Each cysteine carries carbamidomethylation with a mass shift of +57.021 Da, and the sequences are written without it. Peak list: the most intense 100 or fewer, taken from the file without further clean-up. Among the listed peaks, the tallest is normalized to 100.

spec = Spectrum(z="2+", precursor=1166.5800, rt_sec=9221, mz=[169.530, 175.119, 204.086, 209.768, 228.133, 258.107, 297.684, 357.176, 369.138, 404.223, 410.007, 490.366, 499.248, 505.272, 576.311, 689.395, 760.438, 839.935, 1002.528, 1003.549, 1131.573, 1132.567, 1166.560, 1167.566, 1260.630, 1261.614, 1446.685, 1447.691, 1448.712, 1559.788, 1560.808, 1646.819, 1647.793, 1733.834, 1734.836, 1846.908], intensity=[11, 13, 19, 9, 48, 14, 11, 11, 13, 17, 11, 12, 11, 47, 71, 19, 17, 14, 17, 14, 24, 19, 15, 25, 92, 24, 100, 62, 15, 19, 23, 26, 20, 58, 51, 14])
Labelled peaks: {"175.119": "y1", "228.133": "b2", "258.107": "int. QE", "357.176": "b3", "404.223": "y3", "499.248": "int. QEQL", "505.272": "y4", "576.311": "y5", "689.395": "y6", "760.438": "y7", "1002.528": "y9", "1131.573": "y10", "1260.630": "y11", "1446.685": "y12", "1447.691": "y12 iso1", "1559.788": "y13", "1646.819": "y14", "1733.834": "y15", "1734.836": "y15 iso1", "1846.908": "y16"}
Candidate sequences: {"VQEQLSSLWEENQALATQTR via the M+1 peak": "strong, 85%", "other": "very weak, 15%"}
Modified residues: none | Monoisotopic mass: 2330.1503 Da | Share of listed intensity explained: 74% | Source protein: Laminin subunit alpha-5 (LAMA5, O15230) | Precursor neutral mass: 2331.145 Da (M+1 peak)

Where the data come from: The sample analysed here came from Homo sapiens. The sample: material: saphenous vein tissue; clinical group: varicose vein; extract: 4 M guanidine hydrochloride extract. Protease: trypsin. Fragmentation used: HCD.